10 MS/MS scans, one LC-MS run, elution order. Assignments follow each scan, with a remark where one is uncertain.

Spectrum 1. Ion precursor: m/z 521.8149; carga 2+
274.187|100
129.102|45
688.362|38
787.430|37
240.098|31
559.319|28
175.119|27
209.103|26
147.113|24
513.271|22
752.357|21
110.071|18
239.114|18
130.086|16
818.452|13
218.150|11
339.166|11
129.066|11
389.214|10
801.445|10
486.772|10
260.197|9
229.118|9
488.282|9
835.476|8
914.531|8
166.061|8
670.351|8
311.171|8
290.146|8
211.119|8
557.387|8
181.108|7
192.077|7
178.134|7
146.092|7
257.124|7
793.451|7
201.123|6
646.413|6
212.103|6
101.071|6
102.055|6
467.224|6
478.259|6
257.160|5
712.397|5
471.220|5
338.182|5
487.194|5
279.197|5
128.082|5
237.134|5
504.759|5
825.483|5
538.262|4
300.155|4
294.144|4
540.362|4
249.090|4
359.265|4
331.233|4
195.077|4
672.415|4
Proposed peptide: KLNNELLAK
Assignment confidence: good, 85%
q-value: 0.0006
Marked peaks: 102.055 immonium E; 129.102 y1-H2O; 130.086 y1-NH3; 147.113 y1; 201.123 y2-NH3; 218.150 y2; 331.233 y3; 712.397 b6; 801.445 y7; 825.483 b7; 914.531 y8

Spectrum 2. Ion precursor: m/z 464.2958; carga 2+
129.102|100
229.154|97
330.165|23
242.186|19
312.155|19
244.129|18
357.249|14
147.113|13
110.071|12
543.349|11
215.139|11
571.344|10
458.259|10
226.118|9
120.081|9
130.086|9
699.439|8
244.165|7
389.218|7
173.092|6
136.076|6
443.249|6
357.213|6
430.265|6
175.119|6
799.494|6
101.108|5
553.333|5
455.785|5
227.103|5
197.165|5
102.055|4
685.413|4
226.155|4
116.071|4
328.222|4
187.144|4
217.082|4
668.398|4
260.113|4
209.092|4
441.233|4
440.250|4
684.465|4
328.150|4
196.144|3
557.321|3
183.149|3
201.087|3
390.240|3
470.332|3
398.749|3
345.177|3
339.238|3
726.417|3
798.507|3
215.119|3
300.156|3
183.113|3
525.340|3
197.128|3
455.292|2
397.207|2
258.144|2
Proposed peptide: KDTIIKPL
Assignment confidence: firm, 99%
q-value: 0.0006
Marked peaks: 101.108 a1; 226.118 b2-H2O; 227.103 b2-NH3; 229.154 y2; 244.129 b2; 312.155 internal DTI-H2O; 328.150 b3-NH3; 328.222 internal TII; 330.165 internal DTI; 339.238 y3-H2O; 345.177 b3; 357.249 y3; 390.240 b7-NH3++; 398.749 b7++; 430.265 a4; 440.250 b4-H2O; 441.233 b4-NH3; 443.249 internal DTII; 455.292 parent-H2O++; 455.785 parent-NH3++; 458.259 b4; 470.332 y4; 543.349 a5; 553.333 b5-H2O; 571.344 b5; 684.465 y6; 699.439 b6; 799.494 y7

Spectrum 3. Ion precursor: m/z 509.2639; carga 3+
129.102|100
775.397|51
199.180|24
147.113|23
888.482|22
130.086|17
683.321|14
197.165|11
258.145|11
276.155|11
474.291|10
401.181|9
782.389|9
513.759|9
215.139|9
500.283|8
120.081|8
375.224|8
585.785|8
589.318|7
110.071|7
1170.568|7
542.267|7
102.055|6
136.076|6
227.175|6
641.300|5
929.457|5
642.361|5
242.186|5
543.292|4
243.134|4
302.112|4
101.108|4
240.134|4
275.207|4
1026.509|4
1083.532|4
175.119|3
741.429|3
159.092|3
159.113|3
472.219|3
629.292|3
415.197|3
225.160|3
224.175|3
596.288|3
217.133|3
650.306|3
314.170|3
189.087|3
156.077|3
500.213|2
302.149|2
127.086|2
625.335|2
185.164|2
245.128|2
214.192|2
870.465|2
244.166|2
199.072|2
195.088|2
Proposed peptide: ILESGPFVSC[Cysteinyl]VKK
Assignment confidence: good, 90%
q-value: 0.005
Marked peaks: 101.108 immonium K; 102.055 immonium E; 120.081 immonium F; 129.102 y1-H2O; 130.086 y1-NH3; 147.113 y1; 199.180 a2; 227.175 b2; 275.207 y2; 302.149 internal GPF; 513.759 y8++; 542.267 y9++; 585.785 y10++; 596.288 y4; 641.300 y11-H2O++; 650.306 y11++; 683.321 y5; 782.389 y6; 929.457 y7; 1026.509 y8; 1083.532 y9; 1170.568 y10

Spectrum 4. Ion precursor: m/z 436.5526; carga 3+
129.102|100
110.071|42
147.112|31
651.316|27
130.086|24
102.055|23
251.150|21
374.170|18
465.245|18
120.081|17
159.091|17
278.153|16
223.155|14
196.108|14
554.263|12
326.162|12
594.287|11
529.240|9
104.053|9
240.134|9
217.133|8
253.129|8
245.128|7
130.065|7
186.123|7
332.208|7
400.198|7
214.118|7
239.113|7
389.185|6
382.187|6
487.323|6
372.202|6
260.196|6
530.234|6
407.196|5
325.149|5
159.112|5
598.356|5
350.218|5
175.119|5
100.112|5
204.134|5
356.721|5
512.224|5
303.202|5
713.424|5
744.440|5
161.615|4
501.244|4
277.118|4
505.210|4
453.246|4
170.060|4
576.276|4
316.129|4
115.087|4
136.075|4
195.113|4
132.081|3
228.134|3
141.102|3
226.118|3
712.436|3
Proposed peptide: [Formyl]-GKWEKPFEMK
Assignment confidence: fair, 70%
Next best: GKWEK[Formyl]PFEMK - speculative, 10%
Localization is not certain.
Marked peaks under the best match: 102.055 immonium E; 104.053 immonium M; 120.081 immonium F; 129.102 y1-H2O; 130.086 y1-NH3; 147.112 y1; 159.091 immonium W; 186.123 a2; 196.108 b2-H2O; 214.118 b2; 278.153 y2; 326.162 y5++; 372.202 a3; 374.170 internal PFE; 382.187 b3-H2O; 389.185 y3-H2O; 400.198 b3; 407.196 y3; 501.244 a4; 505.210 internal PFEM; 529.240 b4; 554.263 y4; 651.316 y5

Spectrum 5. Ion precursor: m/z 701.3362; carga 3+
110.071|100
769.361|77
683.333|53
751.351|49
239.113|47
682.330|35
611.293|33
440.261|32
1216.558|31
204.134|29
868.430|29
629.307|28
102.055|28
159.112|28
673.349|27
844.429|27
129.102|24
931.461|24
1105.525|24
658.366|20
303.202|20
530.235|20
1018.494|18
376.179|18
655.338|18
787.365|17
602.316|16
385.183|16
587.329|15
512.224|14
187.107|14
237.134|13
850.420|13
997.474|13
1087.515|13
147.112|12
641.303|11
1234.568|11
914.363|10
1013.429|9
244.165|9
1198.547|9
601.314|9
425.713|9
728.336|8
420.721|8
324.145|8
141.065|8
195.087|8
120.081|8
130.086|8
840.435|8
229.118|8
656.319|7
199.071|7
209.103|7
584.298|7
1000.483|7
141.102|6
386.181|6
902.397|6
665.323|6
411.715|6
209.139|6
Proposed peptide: HTFSGVAS[Dehydrated]VESSSGEAFHVGK
Assignment confidence: tentative, 60%
Next best: HTFS[Dehydrated]GVASVESSSGEAFHVGK - speculative, 15%
Localization is not certain.
Marked peaks under the best match: 102.055 immonium E; 110.071 immonium H; 120.081 immonium F; 129.102 y1-H2O; 130.086 y1-NH3; 141.065 internal AS[Dehydrated]; 147.112 y1; 187.107 y2-NH3; 204.134 y2; 209.139 internal HV-CO; 229.118 internal VE; 237.134 internal HV; 239.113 b2; 303.202 y3; 376.179 b8-H2O++; 385.183 b8++; 386.181 b3; 425.713 b9-H2O++; 440.261 y4; 512.224 b5-H2O; 530.235 b5; 587.329 y5; 611.293 b6-H2O; 629.307 b6; 658.366 y6; 682.330 b7-H2O; 751.351 b8-H2O; 769.361 b8; 840.435 a9; 844.429 y8; 850.420 b9-H2O; 868.430 b9; 931.461 y9; 997.474 b10; 1000.483 y10-H2O; 1018.494 y10; 1087.515 y11-H2O; 1105.525 y11; 1216.558 y12-H2O; 1234.568 y12

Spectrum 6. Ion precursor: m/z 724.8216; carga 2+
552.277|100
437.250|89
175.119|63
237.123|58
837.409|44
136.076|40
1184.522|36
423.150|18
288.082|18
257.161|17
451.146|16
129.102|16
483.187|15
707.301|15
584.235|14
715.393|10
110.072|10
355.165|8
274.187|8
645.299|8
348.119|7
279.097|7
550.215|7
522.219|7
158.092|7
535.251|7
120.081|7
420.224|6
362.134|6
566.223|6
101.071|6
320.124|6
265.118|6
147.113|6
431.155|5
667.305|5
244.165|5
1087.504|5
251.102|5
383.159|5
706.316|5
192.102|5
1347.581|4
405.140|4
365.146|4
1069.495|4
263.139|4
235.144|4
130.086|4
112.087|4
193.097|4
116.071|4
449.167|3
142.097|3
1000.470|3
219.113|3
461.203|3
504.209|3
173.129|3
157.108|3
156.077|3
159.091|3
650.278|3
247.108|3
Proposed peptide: TYD[Dehydrated]SYLGDDYVR
Assignment confidence: good, 85%
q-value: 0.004
Marked peaks: 112.087 immonium R-NH3; 136.076 immonium Y; 157.108 y1-H2O; 158.092 y1-NH3; 175.119 y1; 235.144 internal YV-CO; 237.123 a2; 247.108 b2-H2O; 251.102 internal SY; 257.161 y2-NH3; 263.139 internal YV; 265.118 b2; 274.187 y2; 279.097 internal DY; 288.082 internal GDD; 348.119 internal YD[Dehydrated]S; 362.134 b3; 420.224 y3-NH3; 431.155 b4-H2O; 437.250 y3; 449.167 b4; 451.146 internal GDDY; 461.203 internal D[Dehydrated]SYL; 535.251 y4-NH3; 552.277 y4; 650.278 y5-NH3; 667.305 y5; 706.316 y6-H2O; 707.301 b6-H2O; 837.409 y7; 1000.470 y8; 1069.495 y9-H2O; 1087.504 y9; 1184.522 y10; 1347.581 y11

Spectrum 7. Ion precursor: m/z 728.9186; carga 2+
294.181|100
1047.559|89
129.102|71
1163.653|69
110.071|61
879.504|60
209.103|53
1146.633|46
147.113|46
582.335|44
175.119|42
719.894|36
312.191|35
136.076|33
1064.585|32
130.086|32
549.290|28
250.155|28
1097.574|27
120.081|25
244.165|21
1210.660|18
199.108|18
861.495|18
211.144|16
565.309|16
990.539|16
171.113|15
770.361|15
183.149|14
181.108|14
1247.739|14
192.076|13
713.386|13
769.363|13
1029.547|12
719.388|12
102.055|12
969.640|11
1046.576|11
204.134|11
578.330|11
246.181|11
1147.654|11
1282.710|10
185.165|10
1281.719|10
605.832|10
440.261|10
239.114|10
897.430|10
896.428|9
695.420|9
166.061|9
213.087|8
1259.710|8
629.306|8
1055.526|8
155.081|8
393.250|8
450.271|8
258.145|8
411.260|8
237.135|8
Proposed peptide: T[Dehydrated]PIVGQPSIPGGPVR
Assignment confidence: tentative, 40%
Marked peaks: 155.081 internal PG; 175.119 y1; 183.149 internal PI-CO; 211.144 internal PI; 294.181 b3; 393.250 b4; 440.261 y9++; 450.271 b5; 565.309 y6-NH3; 578.330 b6; 582.335 y6; 695.420 y7; 861.495 y9-H2O; 879.504 y9; 990.539 y10-NH3; 1046.576 y11-H2O; 1047.559 y11-NH3; 1064.585 y11; 1146.633 y12-NH3; 1163.653 y12; 1259.710 y13-NH3; 1282.710 b14

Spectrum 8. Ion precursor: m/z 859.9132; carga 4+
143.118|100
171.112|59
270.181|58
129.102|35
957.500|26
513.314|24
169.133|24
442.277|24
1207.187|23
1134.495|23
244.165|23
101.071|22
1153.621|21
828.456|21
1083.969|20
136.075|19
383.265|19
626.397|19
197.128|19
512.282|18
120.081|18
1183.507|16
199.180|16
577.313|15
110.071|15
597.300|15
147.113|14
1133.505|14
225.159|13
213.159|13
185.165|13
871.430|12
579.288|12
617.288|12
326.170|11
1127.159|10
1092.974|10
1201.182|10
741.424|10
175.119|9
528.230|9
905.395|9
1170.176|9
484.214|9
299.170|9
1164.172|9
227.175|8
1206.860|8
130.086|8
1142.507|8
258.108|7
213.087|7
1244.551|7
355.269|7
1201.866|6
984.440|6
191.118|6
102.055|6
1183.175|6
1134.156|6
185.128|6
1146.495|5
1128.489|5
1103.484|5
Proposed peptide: SGTHTLPVEQGDMQGH[Carbamidomethyl]FSMSVPVESDIAPVAR
Assignment confidence: speculative, 25%
Next best: SGTHTLPVE[Carbamidomethyl]QGDMQGHFSMSVPVESDIAPVAR - speculative, 5%
Localization is not certain.
Marked peaks under the best match: 101.071 immonium Q; 102.055 immonium E; 110.071 immonium H; 120.081 immonium F; 175.119 y1; 326.170 internal PVE; 442.277 y4; 484.214 b5; 513.314 y5; 528.230 internal PVESD; 577.313 y11++; 579.288 b6-H2O; 597.300 b6; 626.397 y6; 741.424 y7; 828.456 y8; 957.500 y9; 1083.969 b20-H2O++; 1092.974 b20++; 1133.505 b21-H2O++; 1142.507 b21++; 1153.621 y11

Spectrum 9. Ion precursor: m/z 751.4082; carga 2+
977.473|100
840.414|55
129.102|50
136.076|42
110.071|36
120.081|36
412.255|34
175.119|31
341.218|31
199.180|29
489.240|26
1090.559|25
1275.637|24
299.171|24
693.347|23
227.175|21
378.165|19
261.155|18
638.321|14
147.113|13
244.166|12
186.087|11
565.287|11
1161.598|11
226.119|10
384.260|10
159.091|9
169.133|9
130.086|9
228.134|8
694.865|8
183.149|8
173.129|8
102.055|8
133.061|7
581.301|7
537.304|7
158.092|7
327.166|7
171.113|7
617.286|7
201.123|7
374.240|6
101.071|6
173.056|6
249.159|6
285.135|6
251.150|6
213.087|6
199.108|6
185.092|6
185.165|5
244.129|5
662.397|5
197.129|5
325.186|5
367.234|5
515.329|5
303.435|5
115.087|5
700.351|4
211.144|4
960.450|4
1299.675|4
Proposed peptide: LLNAIHFQGFWR
Assignment confidence: firm, 99%
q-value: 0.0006
Marked peaks: 101.071 immonium Q; 110.071 immonium H; 120.081 immonium F; 158.092 y1-NH3; 159.091 immonium W; 175.119 y1; 186.087 internal NA; 199.180 a2; 227.175 b2; 228.134 internal LN; 251.150 internal IH; 285.135 internal HF; 299.171 internal LNA; 341.218 b3; 384.260 a4; 412.255 b4; 489.240 y7++; 565.287 y4; 581.301 y9++; 638.321 y10++; 662.397 b6; 693.347 y5; 694.865 y11++; 840.414 y6; 960.450 y7-NH3; 977.473 y7; 1090.559 y8; 1161.598 y9; 1275.637 y10

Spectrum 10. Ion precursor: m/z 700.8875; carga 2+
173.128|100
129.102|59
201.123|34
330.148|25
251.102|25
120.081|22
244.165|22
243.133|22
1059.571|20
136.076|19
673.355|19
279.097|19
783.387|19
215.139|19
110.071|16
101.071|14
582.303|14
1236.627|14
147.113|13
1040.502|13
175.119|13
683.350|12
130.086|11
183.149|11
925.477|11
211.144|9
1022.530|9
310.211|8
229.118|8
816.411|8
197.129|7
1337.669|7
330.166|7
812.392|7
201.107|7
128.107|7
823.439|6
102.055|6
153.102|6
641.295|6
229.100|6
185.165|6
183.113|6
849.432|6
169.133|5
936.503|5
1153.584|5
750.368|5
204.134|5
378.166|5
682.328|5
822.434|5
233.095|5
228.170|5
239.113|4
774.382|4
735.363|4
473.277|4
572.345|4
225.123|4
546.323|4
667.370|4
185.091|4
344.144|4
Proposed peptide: ELVPLVYVEDPK
Assignment confidence: firm, 99%
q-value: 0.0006
Marked peaks: 102.055 a1; 129.102 y1-H2O; 130.086 y1-NH3; 136.076 immonium Y; 147.113 y1; 215.139 a2; 225.123 b2-H2O; 243.133 b2; 244.165 y2; 310.211 internal LVP; 344.144 internal VED; 473.277 internal PLVY; 572.345 internal PLVYV; 750.368 y6; 849.432 y7; 1059.571 y9

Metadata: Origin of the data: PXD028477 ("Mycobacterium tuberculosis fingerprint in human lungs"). Species listed for the study: Homo sapiens and Mycobacterium tuberculosis H37Rv. Recorded for this sample: material: exhaled breath condensate; extract: total protein, trypsin digest. Proteins were proteolysed with trypsin. Spectrometer: Q Exactive HF-X.